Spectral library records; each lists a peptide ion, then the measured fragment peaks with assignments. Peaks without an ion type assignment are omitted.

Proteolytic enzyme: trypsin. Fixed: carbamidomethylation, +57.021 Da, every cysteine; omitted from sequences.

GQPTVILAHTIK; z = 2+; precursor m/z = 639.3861
84.079:67 (imm(K-NH3))
110.069:67 (imm(H))
130.083:67 (y1-NH3)
169.054:83 (b2-NH3)
186.085:83 (b2)
361.245:67 (y3)
411.266:100 (int PTVI)
423.239:50 (int LAHT)
480.296:100 (y4-H2O)
498.297:50 (y4)
524.342:67 (int PTVIL)
569.356:67 (y5)
682.429:59 (y6)
795.508:51 (y7)
894.584:83 (y8)
995.645:67 (y9)
Assignment confidence: high

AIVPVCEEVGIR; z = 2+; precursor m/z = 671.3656
86.095:23 (imm(L/I))
157.131:23 (a2)
185.123:28 (b2)
271.172:6 (y2-NH3)
345.220:8 (y3)
419.122:13 (int CEE)
423.208:8 (y7-NH3^2)
444.300:19 (y4)
486.207:6 (int PVCE)
573.332:8 (y5)
684.400:4 (y6-H2O)
685.365:6 (y6-NH3)
702.390:23 (y6)
845.378:9 (y7-NH3)
862.423:77 (y7)
961.489:28 (y8)
1058.539:100 (y9)
1157.608:6 (y10)
Assignment confidence: high

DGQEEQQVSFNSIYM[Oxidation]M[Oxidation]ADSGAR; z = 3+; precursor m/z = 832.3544
84.046:26 (imm(E-H2O))
86.096:18 (imm(L/I))
102.054:18 (imm(E))
120.083:29 (imm(F))
173.053:18 (b2)
175.115:83 (y1)
283.109:26 (b3-H2O)
301.117:18 (b3)
303.177:22 (y3)
368.153:15 (int EQQ-H2O)
386.167:22 (int EQQ)
390.210:100 (y4)
412.145:26 (b4-H2O)
505.245:44 (y5)
576.258:26 (y6)
659.314:33 (y7-CH4SO)
723.323:15 (y7)
870.341:15 (y8)
1033.388:11 (y9)
1033.461:22 (y18^2)
Assignment confidence: high